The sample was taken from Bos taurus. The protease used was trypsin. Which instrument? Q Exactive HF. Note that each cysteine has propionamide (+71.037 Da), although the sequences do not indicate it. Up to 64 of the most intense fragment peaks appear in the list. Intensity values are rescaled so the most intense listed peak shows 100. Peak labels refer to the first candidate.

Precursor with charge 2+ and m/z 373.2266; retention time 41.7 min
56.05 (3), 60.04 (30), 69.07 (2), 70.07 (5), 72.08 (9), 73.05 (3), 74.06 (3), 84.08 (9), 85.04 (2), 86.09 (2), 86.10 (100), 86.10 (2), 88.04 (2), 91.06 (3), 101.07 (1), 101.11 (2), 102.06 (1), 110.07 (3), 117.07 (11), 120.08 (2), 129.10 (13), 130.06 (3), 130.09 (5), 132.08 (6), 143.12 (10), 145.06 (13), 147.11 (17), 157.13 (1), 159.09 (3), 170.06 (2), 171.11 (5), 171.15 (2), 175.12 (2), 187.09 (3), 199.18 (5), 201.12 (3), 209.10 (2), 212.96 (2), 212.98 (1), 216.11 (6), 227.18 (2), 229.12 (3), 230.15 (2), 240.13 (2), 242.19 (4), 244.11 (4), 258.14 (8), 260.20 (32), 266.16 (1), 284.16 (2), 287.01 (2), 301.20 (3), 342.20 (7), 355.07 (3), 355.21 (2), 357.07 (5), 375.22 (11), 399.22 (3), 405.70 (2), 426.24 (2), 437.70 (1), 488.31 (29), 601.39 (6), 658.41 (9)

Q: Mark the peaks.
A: y1 at 147.11, y2 at 260.20, y3 at 375.22, y4 at 488.31, y5 at 601.39, y5(2+) at 301.20, y6 at 658.41, b2 at 145.06, b3 at 258.14, y1-H2O at 129.10, y1-NH3 at 130.09, y2-H2O at 242.19, b3-H2O at 240.13, a1 at 60.04, a2 at 117.07, a3 at 230.15, internal-GI-CO at 143.12, internal-GI at 171.11, internal-II-CO at 199.18, internal-ID-CO at 201.12, internal-II at 227.18, internal-ID at 229.12, internal-IID at 342.20, internal-GIID at 399.22, imm K-NH3 at 84.08, imm L/I at 86.10, imm D at 88.04, imm K at 101.11

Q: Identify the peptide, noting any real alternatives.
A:
1. SGIIDLK (very high)